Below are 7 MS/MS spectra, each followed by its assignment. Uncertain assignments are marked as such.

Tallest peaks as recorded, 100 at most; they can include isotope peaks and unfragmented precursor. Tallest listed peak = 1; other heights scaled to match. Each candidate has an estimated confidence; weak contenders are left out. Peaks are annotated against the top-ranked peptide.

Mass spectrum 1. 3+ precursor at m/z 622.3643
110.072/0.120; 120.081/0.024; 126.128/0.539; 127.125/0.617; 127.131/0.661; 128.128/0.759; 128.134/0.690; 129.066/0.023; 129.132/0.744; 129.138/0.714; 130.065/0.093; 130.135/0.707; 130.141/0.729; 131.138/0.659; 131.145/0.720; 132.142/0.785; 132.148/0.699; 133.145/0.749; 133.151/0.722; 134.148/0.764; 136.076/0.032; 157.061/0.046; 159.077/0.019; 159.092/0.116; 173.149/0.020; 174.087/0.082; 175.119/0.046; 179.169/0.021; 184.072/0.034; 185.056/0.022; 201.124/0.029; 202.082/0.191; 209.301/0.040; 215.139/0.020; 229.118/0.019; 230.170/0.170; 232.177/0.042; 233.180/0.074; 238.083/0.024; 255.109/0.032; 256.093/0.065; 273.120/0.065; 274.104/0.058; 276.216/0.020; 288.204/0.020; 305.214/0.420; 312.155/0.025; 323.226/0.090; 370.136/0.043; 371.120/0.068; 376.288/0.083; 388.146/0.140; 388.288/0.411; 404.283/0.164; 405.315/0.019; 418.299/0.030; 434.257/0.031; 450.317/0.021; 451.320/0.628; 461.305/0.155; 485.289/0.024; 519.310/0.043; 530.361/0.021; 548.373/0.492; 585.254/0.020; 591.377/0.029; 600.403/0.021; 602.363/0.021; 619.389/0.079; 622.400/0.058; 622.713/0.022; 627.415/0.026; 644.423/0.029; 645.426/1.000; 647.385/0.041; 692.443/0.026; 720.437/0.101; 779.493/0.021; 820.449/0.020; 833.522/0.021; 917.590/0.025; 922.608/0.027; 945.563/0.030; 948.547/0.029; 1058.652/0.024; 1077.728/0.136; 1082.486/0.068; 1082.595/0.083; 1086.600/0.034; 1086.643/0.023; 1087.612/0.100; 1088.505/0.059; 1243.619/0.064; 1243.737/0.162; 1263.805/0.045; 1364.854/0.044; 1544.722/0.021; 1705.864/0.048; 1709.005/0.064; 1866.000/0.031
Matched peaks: y1 451.32 | y2 548.37 | y3 645.43 | y4 1077.73 | y5 1263.81 | y6 1364.85 | b2 202.08 | b3 273.12 | b4 388.15 | y2-H2O 530.36 | y3-H2O 627.42 | b2-H2O 184.07 | b2-NH3 185.06 | b3-H2O 255.11 | b3-NH3 256.09 | b4-H2O 370.14 | b4-NH3 371.12 | b6-NH3 585.25 | a2 174.09 | int(SA) 159.08 | int(DL-CO) 201.12 | int(LT) 215.14 | int(DL) 229.12 | int(SAD) 274.10 | int(WK(tmtpro)) 619.39 | int(TWK(tmtpro)) 720.44 | int(LTWK(tmtpro)) 833.52 | imm(W) 159.09 | intact tag 305.21 | tag reporter 126.13 | tag reporter 127.13 | tag reporter 127.13 | tag reporter 128.13 | tag reporter 128.13 | tag reporter 129.13 | tag reporter 129.14 | tag reporter 130.14 | tag reporter 130.14 | tag reporter 131.14 | tag reporter 131.15 | tag reporter 132.14 | tag reporter 132.15 | tag reporter 133.15 | tag reporter 133.15 | tag reporter 134.15
Proposed sequence: NSADLTWK(tmtpro)PPK(tmtpro), probability 99%
Share of listed intensity explained: 83% | Protein's organism: Python bivittatus

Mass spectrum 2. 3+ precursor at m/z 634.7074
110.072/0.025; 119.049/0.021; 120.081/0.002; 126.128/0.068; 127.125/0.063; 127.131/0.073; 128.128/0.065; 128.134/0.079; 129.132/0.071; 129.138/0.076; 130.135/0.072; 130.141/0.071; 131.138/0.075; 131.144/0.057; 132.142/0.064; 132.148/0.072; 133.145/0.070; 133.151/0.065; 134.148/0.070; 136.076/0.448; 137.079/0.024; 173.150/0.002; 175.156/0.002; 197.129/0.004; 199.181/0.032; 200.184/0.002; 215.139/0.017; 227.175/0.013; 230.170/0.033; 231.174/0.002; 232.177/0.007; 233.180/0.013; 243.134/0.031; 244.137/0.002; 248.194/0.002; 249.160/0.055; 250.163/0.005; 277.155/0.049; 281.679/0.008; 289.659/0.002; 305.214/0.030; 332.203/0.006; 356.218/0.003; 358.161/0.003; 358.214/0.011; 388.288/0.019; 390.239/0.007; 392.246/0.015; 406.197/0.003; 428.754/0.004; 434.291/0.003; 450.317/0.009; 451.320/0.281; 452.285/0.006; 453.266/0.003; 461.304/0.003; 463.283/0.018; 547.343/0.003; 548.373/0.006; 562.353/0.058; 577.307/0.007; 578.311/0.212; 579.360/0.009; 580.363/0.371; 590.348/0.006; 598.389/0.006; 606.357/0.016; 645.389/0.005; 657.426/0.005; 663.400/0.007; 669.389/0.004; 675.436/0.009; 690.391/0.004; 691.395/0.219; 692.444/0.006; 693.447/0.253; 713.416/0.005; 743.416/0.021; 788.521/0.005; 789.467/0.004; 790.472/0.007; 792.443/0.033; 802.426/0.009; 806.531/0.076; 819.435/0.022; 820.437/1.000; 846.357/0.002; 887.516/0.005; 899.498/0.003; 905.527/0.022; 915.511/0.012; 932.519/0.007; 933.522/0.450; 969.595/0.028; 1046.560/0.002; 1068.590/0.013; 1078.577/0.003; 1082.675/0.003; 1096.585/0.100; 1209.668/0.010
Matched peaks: y1 451.32 | y2 580.36 | y3 693.45 | y4 806.53 | y5 969.60 | y6 1082.68 | b1 392.25 | b2 463.28 | b3 578.31 | b4 691.40 | b5 820.44 | b6 933.52 | b7 1096.59 | b8 1209.67 | y1-NH3 434.29 | y2-H2O 562.35 | y2-H2O++ 281.68 | y3-H2O 675.44 | y4-H2O 788.52 | b5-H2O 802.43 | b6-H2O 915.51 | b7-H2O 1078.58 | a4 663.40 | a5 792.44 | a6 905.53 | a7 1068.59 | int(LL-CO) 199.18 | int(IE-CO) 215.14 | int(LL) 227.18 | int(IE) 243.13 | int(IY-CO) 249.16 | int(IY) 277.16 | int(IEI) 356.22 | int(DIE) 358.16 | int(IYL) 390.24 | int(EIY) 406.20 | imm(Y) 136.08 | intact tag 305.21 | tag reporter 126.13 | tag reporter 127.13 | tag reporter 127.13 | tag reporter 128.13 | tag reporter 128.13 | tag reporter 129.13 | tag reporter 129.14 | tag reporter 130.14 | tag reporter 130.14 | tag reporter 131.14 | tag reporter 131.14 | tag reporter 132.14 | tag reporter 132.15 | tag reporter 133.15 | tag reporter 133.15 | tag reporter 134.15 | imm(Y) isotope 137.08 | int(LL-CO) isotope 200.18 | int(IE) isotope 244.14 | int(IY-CO) isotope 250.16
Proposed sequence: (tmtpro)-SADIEIYLLEK(tmtpro), probability 99%
Share of listed intensity explained: 94% | Protein's organism: Python bivittatus

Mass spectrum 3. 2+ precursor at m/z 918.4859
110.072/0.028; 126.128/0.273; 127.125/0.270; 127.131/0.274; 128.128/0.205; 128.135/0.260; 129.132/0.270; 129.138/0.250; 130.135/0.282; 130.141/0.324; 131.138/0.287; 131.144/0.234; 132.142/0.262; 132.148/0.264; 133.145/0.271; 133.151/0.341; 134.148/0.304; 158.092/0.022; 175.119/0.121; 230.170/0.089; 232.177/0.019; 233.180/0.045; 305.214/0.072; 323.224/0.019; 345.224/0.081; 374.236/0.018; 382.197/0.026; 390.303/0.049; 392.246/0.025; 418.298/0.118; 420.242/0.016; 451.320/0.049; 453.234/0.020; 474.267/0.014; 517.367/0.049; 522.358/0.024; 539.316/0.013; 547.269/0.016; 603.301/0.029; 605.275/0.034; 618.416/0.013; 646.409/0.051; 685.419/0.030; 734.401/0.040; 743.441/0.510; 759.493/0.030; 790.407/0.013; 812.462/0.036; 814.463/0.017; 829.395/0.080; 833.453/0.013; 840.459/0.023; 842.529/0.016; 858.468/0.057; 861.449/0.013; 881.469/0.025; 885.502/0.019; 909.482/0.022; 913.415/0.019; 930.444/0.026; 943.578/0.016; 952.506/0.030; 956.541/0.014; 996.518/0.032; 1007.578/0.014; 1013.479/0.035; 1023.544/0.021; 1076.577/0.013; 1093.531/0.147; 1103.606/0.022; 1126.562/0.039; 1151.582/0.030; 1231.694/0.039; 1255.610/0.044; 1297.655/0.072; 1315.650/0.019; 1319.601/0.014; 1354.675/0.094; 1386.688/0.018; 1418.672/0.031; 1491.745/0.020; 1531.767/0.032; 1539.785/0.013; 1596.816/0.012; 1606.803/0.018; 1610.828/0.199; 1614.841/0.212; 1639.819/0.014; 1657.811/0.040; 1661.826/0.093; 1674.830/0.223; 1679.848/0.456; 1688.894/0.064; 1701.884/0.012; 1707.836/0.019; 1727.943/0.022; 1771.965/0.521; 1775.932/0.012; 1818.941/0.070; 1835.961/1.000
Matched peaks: y1 175.12 | y4 603.30 | y6 829.40 | y7 930.44 | y10 1319.60 | y11 1418.67 | b1 418.30 | b2 517.37 | b3 646.41 | b4 759.49 | b6 1007.58 | y1-NH3 158.09 | y7-NH3 913.42 | y8-CH4SO 1013.48 | y9-CH4SO 1126.56 | y10-CH4SO 1255.61 | y11-CH4SO 1354.68 | b5-CH4SO 842.53 | b6-CH4SO 943.58 | a1 390.30 | a3 618.42 | precursor-H2O++ 909.48 | precursor 1835.96 | intact tag 305.21 | tag reporter 126.13 | tag reporter 127.13 | tag reporter 127.13 | tag reporter 128.13 | tag reporter 128.14 | tag reporter 129.13 | tag reporter 129.14 | tag reporter 130.14 | tag reporter 130.14 | tag reporter 131.14 | tag reporter 131.14 | tag reporter 132.14 | tag reporter 132.15 | tag reporter 133.15 | tag reporter 133.15 | tag reporter 134.15
Proposed sequence: (tmtpro)-IVELM(ox)TPENQWR, probability 90%
Share of listed intensity explained: 62% | Protein's organism: Python bivittatus

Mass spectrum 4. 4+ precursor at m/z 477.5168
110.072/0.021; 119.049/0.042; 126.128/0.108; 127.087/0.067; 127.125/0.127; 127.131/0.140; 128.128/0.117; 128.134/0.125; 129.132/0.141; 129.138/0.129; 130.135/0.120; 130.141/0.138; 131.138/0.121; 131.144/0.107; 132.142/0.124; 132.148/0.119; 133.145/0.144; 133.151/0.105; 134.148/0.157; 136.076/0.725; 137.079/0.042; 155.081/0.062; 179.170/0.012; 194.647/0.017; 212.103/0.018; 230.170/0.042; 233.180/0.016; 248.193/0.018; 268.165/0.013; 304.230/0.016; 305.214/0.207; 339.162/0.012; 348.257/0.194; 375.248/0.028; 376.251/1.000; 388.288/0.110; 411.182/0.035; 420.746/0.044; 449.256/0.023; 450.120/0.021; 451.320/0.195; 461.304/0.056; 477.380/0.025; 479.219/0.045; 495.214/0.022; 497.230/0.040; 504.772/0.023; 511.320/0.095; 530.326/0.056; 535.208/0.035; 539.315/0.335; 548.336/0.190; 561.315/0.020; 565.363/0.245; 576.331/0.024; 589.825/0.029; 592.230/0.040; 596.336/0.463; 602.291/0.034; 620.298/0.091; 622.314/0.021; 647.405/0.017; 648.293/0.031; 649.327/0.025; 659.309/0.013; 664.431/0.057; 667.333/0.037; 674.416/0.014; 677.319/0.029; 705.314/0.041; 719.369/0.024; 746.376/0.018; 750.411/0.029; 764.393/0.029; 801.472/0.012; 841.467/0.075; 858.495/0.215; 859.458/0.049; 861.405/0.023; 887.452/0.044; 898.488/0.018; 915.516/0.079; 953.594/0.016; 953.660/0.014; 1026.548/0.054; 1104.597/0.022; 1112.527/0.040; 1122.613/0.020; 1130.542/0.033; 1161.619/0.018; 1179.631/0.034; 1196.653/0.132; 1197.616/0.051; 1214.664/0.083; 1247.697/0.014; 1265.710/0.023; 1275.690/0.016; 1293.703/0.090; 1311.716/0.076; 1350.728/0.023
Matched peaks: none
Proposed sequence: none found

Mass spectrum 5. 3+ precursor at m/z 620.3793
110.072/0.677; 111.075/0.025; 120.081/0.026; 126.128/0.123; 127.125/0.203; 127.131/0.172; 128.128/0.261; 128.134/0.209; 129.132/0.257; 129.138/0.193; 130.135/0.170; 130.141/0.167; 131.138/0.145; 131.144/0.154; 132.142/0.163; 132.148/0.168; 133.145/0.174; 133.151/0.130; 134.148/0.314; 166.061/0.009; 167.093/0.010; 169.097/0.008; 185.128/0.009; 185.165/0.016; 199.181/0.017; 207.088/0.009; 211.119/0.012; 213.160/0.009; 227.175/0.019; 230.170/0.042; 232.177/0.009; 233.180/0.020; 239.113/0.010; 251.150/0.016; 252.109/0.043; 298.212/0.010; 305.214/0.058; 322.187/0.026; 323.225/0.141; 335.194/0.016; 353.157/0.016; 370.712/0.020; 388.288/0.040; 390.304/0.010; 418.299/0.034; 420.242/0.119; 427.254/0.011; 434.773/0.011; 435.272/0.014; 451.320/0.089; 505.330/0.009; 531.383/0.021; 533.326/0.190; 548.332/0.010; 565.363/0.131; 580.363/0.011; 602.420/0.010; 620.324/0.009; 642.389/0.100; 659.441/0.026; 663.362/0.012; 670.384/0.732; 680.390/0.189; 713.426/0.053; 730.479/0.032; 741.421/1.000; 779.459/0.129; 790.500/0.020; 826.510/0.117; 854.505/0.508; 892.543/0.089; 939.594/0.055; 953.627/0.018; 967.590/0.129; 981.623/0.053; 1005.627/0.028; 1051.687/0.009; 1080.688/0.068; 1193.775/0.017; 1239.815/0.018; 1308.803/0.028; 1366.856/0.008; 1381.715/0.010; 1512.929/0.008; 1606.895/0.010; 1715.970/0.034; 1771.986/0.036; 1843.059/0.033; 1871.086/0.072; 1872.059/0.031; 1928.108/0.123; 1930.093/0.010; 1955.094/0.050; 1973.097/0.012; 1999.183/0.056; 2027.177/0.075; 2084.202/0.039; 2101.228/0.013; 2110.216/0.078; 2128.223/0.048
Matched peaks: y1 451.32 | y2 565.36 | y3 680.39 | y4 779.46 | y5 892.54 | y6 1005.63 | b1 420.24 | b2 533.33 | b3 670.38 | b4 741.42 | b5 854.51 | b6 967.59 | y2-NH3 548.33 | y3-NH3 663.36 | a2 505.33 | a3 642.39 | a4 713.43 | a5 826.51 | a6 939.59 | int(AL) 185.13 | int(LV-CO) 185.17 | int(LI-CO) 199.18 | int(LV) 213.16 | int(LI) 227.18 | int(LH) 251.15 | int(ALI) 298.21 | int(LHA) 322.19 | int(LHAL) 435.27 | imm(H) 110.07 | intact tag 305.21 | tag reporter 126.13 | tag reporter 127.13 | tag reporter 127.13 | tag reporter 128.13 | tag reporter 128.13 | tag reporter 129.13 | tag reporter 129.14 | tag reporter 130.14 | tag reporter 130.14 | tag reporter 131.14 | tag reporter 131.14 | tag reporter 132.14 | tag reporter 132.15 | tag reporter 133.15 | tag reporter 133.15 | tag reporter 134.15 | imm(H) isotope 111.08
Proposed sequence: (tmtpro)-DLHALILVN(deam)NK(tmtpro), probability 99%
Share of listed intensity explained: 83% | Protein's organism: Python bivittatus

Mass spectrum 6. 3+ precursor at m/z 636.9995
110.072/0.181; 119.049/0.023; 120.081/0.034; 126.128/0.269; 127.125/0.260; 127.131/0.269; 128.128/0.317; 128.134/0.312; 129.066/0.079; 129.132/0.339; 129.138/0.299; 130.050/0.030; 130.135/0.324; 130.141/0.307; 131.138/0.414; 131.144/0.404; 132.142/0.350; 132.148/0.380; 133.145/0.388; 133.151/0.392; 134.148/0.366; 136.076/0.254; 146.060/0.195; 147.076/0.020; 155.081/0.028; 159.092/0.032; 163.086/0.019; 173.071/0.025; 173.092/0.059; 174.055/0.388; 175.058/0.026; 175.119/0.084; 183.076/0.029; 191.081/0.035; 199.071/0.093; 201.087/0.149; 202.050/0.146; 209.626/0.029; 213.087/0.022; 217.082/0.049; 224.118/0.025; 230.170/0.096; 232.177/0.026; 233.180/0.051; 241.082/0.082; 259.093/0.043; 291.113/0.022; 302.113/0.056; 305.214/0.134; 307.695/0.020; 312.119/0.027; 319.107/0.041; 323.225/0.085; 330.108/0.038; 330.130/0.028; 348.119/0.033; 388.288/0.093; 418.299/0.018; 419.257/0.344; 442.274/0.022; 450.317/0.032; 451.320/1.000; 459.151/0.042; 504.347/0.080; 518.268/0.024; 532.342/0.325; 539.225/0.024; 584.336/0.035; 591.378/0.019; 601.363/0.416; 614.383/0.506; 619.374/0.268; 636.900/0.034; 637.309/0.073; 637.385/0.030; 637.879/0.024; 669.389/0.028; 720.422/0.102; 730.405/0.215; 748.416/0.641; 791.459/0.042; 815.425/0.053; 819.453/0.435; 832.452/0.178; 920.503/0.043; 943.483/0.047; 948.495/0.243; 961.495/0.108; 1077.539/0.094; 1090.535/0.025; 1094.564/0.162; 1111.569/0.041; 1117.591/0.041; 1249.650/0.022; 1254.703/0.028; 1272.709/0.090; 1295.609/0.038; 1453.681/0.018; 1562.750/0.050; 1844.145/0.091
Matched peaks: y1 451.32 | y2 614.38 | y2++ 307.70 | y3 832.45 | y4 961.50 | y5 1090.54 | b1 419.26 | b2 532.34 | b3 619.37 | b4 748.42 | b5 819.45 | b6 948.50 | b7 1077.54 | b8 1295.61 | y3-NH3 815.43 | y4-H2O 943.48 | b3-H2O 601.36 | b4-H2O 730.41 | a2 504.35 | a3 591.38 | a4 720.42 | a5 791.46 | a6 920.50 | int(EA-CO) 173.09 | int(EA-H2O) 183.08 | int(SE-H2O) 199.07 | int(EA) 201.09 | int(SE) 217.08 | int(EE-H2O) 241.08 | int(EE) 259.09 | int(EAE-H2O) 312.12 | int(EW(diox)-H2O) 330.11 | int(EAE) 330.13 | int(EW(diox)) 348.12 | imm(Y) 136.08 | imm(W) 159.09 | intact tag 305.21 | tag reporter 126.13 | tag reporter 127.13 | tag reporter 127.13 | tag reporter 128.13 | tag reporter 128.13 | tag reporter 129.13 | tag reporter 129.14 | tag reporter 130.14 | tag reporter 130.14 | tag reporter 131.14 | tag reporter 131.14 | tag reporter 132.14 | tag reporter 132.15 | tag reporter 133.15 | tag reporter 133.15 | tag reporter 134.15
Proposed sequence: (tmtpro)-NISEAEEW(diox)YK(tmtpro), probability 90%
Share of listed intensity explained: 81% | Protein's organism: Python bivittatus

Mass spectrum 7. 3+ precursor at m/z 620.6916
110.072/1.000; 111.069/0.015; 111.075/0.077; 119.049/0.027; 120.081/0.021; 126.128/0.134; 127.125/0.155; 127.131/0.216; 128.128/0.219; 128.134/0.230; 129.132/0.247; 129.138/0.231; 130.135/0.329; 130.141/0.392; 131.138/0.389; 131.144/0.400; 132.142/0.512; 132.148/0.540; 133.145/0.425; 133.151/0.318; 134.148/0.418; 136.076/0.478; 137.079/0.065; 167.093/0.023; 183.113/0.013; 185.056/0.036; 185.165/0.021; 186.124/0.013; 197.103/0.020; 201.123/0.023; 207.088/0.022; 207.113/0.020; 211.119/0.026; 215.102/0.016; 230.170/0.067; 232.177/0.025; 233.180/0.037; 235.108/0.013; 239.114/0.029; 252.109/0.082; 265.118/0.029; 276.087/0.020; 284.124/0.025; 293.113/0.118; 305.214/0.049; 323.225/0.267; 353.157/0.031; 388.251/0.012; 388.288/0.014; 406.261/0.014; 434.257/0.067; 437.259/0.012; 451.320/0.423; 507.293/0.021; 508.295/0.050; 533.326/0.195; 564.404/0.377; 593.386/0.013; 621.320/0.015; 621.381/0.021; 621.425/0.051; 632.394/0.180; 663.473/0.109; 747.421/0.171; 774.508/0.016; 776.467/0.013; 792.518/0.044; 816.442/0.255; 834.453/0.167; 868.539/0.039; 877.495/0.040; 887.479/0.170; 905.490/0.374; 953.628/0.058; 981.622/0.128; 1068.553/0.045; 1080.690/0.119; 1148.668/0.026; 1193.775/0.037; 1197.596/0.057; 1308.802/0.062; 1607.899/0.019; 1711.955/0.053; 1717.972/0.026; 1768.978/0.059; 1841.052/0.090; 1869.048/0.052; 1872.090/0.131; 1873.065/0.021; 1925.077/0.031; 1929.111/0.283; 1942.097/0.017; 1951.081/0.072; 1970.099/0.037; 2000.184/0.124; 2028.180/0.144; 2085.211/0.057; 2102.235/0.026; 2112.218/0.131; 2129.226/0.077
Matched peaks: y1 451.32 | y2 564.40 | y3 663.47 | y4 792.52 | b1 434.26 | b2 533.33 | b3 632.39 | b4 747.42 | b5 834.45 | b6 905.49 | b7 1068.55 | b8 1197.60 | y4-H2O 774.51 | y4-NH3++ 388.25 | b5-H2O 816.44 | b6-H2O 887.48 | a1 406.26 | a6 877.50 | int(AY-CO) 207.11 | int(VD) 215.10 | int(AY) 235.11 | int(YE-CO) 265.12 | int(YE) 293.11 | imm(Y) 136.08 | intact tag 305.21 | tag reporter 126.13 | tag reporter 127.13 | tag reporter 127.13 | tag reporter 128.13 | tag reporter 128.13 | tag reporter 129.13 | tag reporter 129.14 | tag reporter 130.14 | tag reporter 130.14 | tag reporter 131.14 | tag reporter 131.14 | tag reporter 132.14 | tag reporter 132.15 | tag reporter 133.15 | tag reporter 133.15 | tag reporter 134.15 | imm(Y) isotope 137.08
Proposed sequence: (tmtpro)-Q(deam)VVDSAYEVIK(tmtpro), probability 99%
Share of listed intensity explained: 68%

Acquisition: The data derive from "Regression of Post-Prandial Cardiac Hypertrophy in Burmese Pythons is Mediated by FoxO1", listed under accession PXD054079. Sample source (organism): Python bivittatus. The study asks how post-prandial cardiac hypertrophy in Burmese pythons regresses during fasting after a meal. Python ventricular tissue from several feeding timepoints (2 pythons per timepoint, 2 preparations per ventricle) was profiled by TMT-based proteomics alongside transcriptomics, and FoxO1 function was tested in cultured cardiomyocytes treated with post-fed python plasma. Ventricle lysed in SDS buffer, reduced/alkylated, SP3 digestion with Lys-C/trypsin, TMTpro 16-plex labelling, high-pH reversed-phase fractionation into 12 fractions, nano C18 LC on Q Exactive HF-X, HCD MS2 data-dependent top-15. The enzyme used for digestion was trypsin. Mass spectrometer used: Q Exactive HF-X. Processing: isotope clusters collapsed and converted to charge 1; other peaks left as measured.